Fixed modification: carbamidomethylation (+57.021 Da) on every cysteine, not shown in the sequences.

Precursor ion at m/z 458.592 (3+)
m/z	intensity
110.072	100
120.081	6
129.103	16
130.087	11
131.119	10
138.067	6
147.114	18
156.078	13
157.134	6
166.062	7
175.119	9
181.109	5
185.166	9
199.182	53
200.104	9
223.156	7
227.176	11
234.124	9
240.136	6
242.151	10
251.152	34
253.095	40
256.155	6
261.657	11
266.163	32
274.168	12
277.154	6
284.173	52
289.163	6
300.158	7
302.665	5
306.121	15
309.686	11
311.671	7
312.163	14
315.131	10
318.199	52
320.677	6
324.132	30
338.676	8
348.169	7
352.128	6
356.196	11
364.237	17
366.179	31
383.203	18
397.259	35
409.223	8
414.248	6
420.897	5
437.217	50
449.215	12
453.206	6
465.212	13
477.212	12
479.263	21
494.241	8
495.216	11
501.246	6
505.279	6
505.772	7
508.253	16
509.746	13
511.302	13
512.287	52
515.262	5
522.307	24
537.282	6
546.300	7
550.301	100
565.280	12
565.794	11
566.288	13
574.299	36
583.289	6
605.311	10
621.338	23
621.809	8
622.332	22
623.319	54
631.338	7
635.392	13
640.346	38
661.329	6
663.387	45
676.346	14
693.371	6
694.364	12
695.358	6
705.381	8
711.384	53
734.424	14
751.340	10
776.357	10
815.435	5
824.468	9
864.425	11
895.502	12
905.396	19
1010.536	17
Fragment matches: y_1 +K 147.114 | y_2 +H 284.173 | y_3 +L 397.259 | y_4 +D 512.287 | y_5 +Q 640.346 | y_5(2+) 320.677 | y_6 +A 711.384 | y_6(2+) 356.196 | y_7 +L 824.468 | y_8 +A 895.502 | y_9 +D 1010.536 | y_9(2+) 505.772 | y_10(2+) +H 574.299 | y_10(3+) 383.203 | y_11(3+) +L 420.897 | b_2 +LL 227.176 | b_3 +H 364.237 | b_4 +D 479.263 | b_4(2+) 240.136 | b_5 +A 550.301 | b_6 +L 663.387 | b_7 +A 734.424 | y_1-18 129.103 | y_1-17 130.087 | y_2-18 266.163 | y_5-18 622.332 | y_5-17 623.319 | y_5-18(2+) 311.671 | y_5-17(2+) 312.163 | y_6-18 693.371 | a_2 199.182 | a_5 522.307 | a_6 635.392 | internal AQ 200.104 | internal LH-28 223.156 | internal LH 251.152 | internal HD 253.095 | internal DAL 300.158 | internal AQD 315.131 | internal HDA 324.132 | internal LHD 366.179 | internal LHDA 437.217 | internal QDLH 494.241 | imm. H 110.072
Best hit: LLHDALAQDLHK (99%)
PTMs: none | Calculated mass: 1372.7463 Da | Intensity explained: 67% | Protein match: Aldehyde dehydrogenase family 3 member B1 (ALDH3B1, P43353) | Location: 43-54

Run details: The sample is from Homo sapiens. Fragmentation used: HCD.